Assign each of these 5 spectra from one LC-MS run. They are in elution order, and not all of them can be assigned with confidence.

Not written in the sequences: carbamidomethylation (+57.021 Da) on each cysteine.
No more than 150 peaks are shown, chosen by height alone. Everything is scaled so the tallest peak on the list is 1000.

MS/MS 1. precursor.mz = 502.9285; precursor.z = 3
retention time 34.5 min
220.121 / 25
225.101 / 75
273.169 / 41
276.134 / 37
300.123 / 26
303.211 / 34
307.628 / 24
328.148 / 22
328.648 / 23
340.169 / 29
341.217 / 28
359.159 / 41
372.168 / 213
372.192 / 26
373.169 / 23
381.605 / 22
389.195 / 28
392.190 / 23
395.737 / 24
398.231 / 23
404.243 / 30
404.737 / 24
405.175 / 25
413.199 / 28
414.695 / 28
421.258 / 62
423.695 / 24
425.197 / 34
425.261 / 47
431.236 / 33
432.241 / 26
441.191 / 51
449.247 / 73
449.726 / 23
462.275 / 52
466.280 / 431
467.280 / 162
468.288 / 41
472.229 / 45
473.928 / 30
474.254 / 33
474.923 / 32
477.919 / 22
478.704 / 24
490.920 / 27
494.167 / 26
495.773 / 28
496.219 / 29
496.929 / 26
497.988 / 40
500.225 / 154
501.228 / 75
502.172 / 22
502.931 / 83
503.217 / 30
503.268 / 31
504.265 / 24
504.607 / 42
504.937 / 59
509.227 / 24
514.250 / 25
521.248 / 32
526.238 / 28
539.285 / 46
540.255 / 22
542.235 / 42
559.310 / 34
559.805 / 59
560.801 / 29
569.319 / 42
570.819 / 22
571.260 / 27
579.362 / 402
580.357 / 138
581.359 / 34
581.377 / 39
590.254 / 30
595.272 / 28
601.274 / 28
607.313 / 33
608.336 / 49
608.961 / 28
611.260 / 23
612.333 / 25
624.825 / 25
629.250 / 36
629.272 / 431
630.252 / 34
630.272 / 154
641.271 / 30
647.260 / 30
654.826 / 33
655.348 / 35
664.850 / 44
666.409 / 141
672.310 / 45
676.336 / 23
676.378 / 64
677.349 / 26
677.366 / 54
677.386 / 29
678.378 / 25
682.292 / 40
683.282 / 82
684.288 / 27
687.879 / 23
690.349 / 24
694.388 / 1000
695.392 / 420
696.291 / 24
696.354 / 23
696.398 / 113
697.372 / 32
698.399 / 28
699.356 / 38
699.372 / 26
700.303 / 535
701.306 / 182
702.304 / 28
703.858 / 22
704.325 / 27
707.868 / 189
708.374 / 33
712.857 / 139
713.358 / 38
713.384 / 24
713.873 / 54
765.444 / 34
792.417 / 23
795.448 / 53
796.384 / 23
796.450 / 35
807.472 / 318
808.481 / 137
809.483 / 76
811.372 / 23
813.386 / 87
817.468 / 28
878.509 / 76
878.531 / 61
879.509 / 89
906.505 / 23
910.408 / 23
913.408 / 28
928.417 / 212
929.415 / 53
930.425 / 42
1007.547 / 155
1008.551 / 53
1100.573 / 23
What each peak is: y2 +KR 303.211; y3 +Y 466.280; y4 +I 579.362; y5 +D 694.388; y6 +L 807.472; y6++ 404.243; y7 +A 878.509; y8 +E 1007.547; b2 +SH 225.101; b3 +F 372.168; b4 +Q 500.225; b5 +E 629.272; b6 +A 700.303; b7 +L 813.386; b8 +D 928.417; b9++ +I 521.248; y3-NH3 449.247; y5-H2O 676.378; y5-NH3 677.366; y8-NH3++ 495.773; y9-H2O++ 559.310; y9-NH3++ 559.805; b5-H2O 611.260; b6-H2O 682.292; b6-NH3 683.282; b8-H2O 910.408; a4 472.229; a5 601.274; a6 672.310; precursor-H2O+++ 496.929; precursor+++ 502.931; int. FQ 276.134; int. FQE 405.175; int. HFQE 542.235; b3 isotope 373.169; y3 isotope 467.280; y3 2nd isotope 468.288; b4 isotope 501.228; precursor+++ isotope 503.268; b5 isotope 630.272; y5-H2O isotope 677.386; b6-NH3 isotope 684.288; y5 isotope 695.392; y5 2nd isotope 696.398; b6 isotope 701.306; b6 2nd isotope 702.304; y6 isotope 808.481; y6 2nd isotope 809.483; b8 isotope 929.415; b8 2nd isotope 930.425; y8 isotope 1008.551
Hits:
  SHFQEALDIYKR (confidence 0.99)

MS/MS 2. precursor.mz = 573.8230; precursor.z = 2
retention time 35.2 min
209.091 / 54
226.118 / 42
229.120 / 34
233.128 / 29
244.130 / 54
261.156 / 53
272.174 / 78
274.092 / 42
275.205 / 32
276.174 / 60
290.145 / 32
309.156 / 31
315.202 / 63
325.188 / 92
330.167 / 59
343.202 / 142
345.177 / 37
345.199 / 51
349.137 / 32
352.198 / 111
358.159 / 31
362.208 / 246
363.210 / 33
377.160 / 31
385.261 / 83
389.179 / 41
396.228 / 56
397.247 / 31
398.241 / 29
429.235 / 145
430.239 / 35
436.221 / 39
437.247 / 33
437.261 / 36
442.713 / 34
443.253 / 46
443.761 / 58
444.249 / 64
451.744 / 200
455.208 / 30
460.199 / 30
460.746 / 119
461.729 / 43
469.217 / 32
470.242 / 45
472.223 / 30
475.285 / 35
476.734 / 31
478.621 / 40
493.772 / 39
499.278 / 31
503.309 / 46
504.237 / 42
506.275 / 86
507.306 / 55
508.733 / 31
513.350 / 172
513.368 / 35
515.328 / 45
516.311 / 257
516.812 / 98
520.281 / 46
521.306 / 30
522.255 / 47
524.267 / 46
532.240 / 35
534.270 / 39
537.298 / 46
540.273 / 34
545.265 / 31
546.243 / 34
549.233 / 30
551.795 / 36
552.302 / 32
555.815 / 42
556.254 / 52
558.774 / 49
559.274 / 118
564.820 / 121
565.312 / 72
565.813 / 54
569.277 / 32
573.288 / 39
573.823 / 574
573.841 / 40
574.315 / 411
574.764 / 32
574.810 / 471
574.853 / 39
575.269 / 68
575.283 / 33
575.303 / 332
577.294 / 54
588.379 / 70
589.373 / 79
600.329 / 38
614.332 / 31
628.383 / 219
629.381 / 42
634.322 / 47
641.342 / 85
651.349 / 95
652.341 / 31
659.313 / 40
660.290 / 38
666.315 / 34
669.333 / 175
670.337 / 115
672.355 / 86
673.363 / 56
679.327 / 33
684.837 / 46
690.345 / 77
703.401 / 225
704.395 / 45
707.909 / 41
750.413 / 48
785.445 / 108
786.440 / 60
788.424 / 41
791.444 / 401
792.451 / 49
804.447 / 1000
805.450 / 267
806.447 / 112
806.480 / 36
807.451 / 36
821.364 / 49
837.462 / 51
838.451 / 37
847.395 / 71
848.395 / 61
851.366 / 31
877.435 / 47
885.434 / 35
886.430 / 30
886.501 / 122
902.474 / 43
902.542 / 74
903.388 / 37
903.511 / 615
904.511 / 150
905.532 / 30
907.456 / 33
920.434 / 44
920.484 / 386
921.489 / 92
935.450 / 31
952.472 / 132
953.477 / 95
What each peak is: y2 +NK 261.156; y3 +T 362.208; y4 +I 475.285; y5 +I 588.379; y7 +ES 804.447; y8 +V 903.511; b2 +KD 244.130; b3 +V 343.202; b5 +ES 559.274; b6 +I 672.355; b7 +I 785.445; b8 +T 886.501; y3-NH3 345.177; y8-H2O++ 443.253; b2-H2O 226.118; b3-H2O 325.188; b4-NH3 455.208; a3 315.202; precursor-H2O++ 564.820; precursor-NH3++ 565.312; precursor++ 573.823; int. ESI 330.167; int. VESI 429.235; y3 isotope 363.210; int. VESI isotope 430.239; precursor-NH3++ isotope 565.813; b6 isotope 673.363; y7 isotope 805.450; y7 2nd isotope 806.447; y7 3rd isotope 807.451; y8 isotope 904.511
Hits:
  KDVESIITNK (confidence 0.50)
  KDEVSIITNK (confidence 0.25)

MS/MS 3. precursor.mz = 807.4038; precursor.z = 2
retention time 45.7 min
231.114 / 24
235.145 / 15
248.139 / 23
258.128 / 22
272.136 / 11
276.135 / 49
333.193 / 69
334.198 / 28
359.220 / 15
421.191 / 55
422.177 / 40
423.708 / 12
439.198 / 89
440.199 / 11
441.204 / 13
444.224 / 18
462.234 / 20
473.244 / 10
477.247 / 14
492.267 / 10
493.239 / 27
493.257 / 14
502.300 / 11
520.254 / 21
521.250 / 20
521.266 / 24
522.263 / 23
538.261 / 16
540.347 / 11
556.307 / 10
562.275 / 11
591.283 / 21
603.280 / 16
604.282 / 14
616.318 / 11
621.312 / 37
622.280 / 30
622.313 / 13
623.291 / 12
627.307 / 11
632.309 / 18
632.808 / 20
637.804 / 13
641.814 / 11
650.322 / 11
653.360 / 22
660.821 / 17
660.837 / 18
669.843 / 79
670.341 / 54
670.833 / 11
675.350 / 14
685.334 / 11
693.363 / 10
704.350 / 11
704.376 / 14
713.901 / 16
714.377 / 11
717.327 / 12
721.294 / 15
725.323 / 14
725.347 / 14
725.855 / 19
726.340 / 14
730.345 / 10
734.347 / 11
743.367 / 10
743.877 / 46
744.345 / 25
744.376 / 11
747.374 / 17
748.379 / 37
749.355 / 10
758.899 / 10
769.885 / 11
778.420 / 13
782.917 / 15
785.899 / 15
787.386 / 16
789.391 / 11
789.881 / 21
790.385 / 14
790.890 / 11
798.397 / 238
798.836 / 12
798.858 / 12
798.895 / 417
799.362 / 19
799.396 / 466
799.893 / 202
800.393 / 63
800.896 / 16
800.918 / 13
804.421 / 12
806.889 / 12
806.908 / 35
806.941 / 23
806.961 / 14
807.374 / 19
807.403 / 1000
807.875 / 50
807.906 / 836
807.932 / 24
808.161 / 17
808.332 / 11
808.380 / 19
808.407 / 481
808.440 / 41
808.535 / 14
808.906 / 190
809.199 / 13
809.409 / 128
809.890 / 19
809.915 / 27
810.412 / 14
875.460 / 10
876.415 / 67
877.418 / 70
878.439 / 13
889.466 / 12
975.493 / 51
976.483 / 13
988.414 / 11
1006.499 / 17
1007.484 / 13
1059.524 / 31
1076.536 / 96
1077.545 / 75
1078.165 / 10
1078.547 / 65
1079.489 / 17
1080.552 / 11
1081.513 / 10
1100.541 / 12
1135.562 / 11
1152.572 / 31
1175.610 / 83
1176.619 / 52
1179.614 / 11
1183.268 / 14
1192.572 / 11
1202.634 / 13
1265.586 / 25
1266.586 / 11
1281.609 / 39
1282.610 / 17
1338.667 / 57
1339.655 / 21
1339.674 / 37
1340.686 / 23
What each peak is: y2 +WK 333.193; y3 +E 462.234; y4 +E 591.283; y5 +R 747.374; y6 +E 876.415; y7 +V 975.493; y8 +T 1076.536; y9 +V 1175.610; y10 +Y 1338.667; y10++ 669.843; y11++ +F 743.367; b2 +QF 276.135; b3 +Y 439.198; b4 +V 538.261; b9 1152.572; b10 +E 1281.609; b11++ +W 734.347; y3-H2O 444.224; y5-NH3 730.345; y8-NH3 1059.524; y10-H2O++ 660.837; b2-H2O 258.128; b3-H2O 421.191; b3-NH3 422.177; b4-H2O 520.254; b5-H2O 621.312; b5-NH3 622.280; b8-NH3 1006.499; b10-H2O++ 632.309; b11-H2O++ 725.347; a2 248.139; precursor-H2O++ 798.397; precursor-NH3++ 798.895; precursor++ 807.403; y2 isotope 334.198; b3 isotope 440.199; b5-H2O isotope 622.313; b10-H2O++ isotope 632.808; y10++ isotope 670.341; b11-H2O++ isotope 725.855; precursor-NH3++ isotope 799.396; precursor-NH3++ 2nd isotope 799.893; precursor-NH3++ 3rd isotope 800.393; precursor++ isotope 807.906; y6 isotope 877.418; y8 isotope 1077.545; y8 2nd isotope 1078.547; y9 isotope 1176.619; b10 isotope 1282.610; y10 isotope 1339.674; y10 2nd isotope 1340.686
Hits:
  QFYVTVEREEWK (confidence 0.99)

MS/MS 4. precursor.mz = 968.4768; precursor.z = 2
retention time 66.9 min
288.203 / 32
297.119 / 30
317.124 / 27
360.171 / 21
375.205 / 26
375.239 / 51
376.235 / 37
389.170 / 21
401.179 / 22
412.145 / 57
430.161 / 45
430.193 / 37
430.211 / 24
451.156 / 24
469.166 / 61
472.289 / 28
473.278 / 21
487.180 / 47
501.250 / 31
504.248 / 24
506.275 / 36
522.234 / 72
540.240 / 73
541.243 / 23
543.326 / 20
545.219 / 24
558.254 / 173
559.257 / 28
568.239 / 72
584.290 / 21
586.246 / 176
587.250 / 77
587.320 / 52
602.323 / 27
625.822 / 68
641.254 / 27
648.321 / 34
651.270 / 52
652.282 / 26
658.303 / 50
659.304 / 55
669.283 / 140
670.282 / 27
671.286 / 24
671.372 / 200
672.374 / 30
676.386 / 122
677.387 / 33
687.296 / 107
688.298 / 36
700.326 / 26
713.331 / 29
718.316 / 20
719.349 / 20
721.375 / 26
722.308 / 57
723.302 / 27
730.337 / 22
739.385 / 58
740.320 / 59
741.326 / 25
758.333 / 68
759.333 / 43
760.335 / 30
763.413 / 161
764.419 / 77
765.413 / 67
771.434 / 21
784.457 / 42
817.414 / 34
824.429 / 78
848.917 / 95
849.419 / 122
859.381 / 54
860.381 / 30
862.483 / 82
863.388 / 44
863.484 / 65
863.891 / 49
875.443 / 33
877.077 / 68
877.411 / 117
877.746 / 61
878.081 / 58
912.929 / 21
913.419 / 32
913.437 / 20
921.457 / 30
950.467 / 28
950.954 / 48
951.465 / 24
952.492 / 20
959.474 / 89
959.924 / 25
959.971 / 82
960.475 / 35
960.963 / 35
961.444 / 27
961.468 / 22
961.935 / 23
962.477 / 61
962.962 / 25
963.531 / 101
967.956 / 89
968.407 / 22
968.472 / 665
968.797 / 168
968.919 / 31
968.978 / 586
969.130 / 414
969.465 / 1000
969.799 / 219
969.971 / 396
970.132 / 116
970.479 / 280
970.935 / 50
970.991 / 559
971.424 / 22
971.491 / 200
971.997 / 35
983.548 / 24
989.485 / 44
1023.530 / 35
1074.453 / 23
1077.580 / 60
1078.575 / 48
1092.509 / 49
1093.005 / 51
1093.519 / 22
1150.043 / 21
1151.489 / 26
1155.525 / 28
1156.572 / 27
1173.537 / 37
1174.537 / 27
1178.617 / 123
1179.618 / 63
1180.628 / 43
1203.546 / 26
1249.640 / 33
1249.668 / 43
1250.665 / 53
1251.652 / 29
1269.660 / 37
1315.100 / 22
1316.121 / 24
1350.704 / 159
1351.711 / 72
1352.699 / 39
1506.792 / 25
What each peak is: y2 +IR 288.203; y3 +S 375.239; y4 +M 506.275; y6 +GL 676.386; y7 +S 763.413; y8 +V 862.483; y9 +T 963.531; y10 +N 1077.580; y11 +T 1178.617; y12 +A 1249.668; y13 +T 1350.704; y15 +GV 1506.792; y18++ +GAD 875.443; b5 430.161; b6 +G 487.180; b7 +V 586.246; b8 +T 687.296; b9 +A 758.333; b10 +T 859.381; b13 +NTV 1173.537; b4-H2O 297.119; b5-H2O 412.145; b6-H2O 469.166; b7-H2O 568.239; b8-H2O 669.283; b9-H2O 740.320; b13-H2O 1155.525; a7 558.254; a8 659.304; a9 730.337; precursor-H2O++ 959.474; precursor++ 968.472; a7 isotope 559.257; b7 isotope 587.250; b8-H2O isotope 670.282; y6 isotope 677.387; b8 isotope 688.298; b9-H2O isotope 741.326; b9 isotope 759.333; b9 2nd isotope 760.335; y7 isotope 764.419; b10 isotope 860.381; y8 isotope 863.484; precursor-H2O++ isotope 959.971; precursor-H2O++ 2nd isotope 960.475; precursor++ isotope 968.978; y10 isotope 1078.575; b13 isotope 1174.537; y11 isotope 1179.618; y11 2nd isotope 1180.628; y12 isotope 1250.665; y13 isotope 1351.711
Hits:
  EGGADGVTATNTVSGLMSIR (confidence 0.99)
Probable second peptide in the scan: FKPAYNPYTEPSMEIFSYHEGLQR/3 at m/z 968.80, with y5 602.323; y6 739.385; y8 989.485; y10 1249.640

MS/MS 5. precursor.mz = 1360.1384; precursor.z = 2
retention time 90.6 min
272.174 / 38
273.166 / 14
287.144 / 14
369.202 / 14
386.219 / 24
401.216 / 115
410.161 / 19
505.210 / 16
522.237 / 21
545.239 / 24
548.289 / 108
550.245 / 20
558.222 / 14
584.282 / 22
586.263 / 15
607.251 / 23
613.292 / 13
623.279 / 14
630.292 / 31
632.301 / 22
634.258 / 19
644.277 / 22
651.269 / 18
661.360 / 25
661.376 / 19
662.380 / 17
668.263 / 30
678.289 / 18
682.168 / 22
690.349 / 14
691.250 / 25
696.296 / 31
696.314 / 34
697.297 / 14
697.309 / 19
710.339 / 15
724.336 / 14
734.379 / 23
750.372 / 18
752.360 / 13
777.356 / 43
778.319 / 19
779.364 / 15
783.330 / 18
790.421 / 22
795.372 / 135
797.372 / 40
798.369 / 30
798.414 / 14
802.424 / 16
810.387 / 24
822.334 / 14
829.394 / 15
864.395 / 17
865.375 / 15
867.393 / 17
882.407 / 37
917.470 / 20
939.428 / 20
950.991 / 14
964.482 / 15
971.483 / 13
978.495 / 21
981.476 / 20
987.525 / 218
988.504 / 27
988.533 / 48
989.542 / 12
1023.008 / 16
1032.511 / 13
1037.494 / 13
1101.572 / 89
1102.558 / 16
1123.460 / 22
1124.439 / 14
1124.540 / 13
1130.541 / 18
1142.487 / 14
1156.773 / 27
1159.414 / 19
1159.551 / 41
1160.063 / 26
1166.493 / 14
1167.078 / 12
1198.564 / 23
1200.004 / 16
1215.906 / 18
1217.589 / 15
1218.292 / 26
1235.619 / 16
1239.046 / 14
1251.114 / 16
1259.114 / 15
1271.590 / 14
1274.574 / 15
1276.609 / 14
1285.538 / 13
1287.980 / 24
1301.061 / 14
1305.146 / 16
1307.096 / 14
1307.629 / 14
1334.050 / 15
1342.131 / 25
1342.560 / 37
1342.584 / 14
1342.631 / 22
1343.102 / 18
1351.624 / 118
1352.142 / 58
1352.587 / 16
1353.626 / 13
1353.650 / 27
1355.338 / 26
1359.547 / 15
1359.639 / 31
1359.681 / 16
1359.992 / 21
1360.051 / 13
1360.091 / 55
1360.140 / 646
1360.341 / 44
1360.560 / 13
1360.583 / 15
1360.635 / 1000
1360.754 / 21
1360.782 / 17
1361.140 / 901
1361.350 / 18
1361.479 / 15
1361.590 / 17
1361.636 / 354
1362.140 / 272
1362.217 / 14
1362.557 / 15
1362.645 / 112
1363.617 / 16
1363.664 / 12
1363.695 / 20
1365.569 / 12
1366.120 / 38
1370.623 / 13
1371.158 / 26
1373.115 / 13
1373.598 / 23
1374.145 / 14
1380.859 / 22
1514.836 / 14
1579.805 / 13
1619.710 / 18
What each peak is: y2 +PR 272.174; y3 +E 401.216; y4 +F 548.289; y5 +L 661.360; y8 +PTQ 987.525; y9 +N 1101.572; y21++ 1159.551; b6 696.296; b7 +V 795.372; b8 +S 882.407; b9 +G 939.428; b13 1285.538; b14 +G 1342.560; b6-H2O 678.289; b7-H2O 777.356; b8-H2O 864.395; b8-NH3 865.375; b11-H2O 1123.460; b11-NH3 1124.439; precursor-NH3++ 1351.624; precursor++ 1360.140; b6 isotope 697.297; y8 isotope 988.533; y8 2nd isotope 989.542; y21++ isotope 1160.063
Hits:
  TANDFFVSGDSGSGYLNPTQLFEPR (confidence 0.99)

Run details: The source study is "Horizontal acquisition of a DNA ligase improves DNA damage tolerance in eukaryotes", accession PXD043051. The sample material stems from Adineta vaga. Recorded for this sample: material: whole animal soluble protein extract. Digestion of the proteins employed trypsin. The instrument was timsTOF Pro.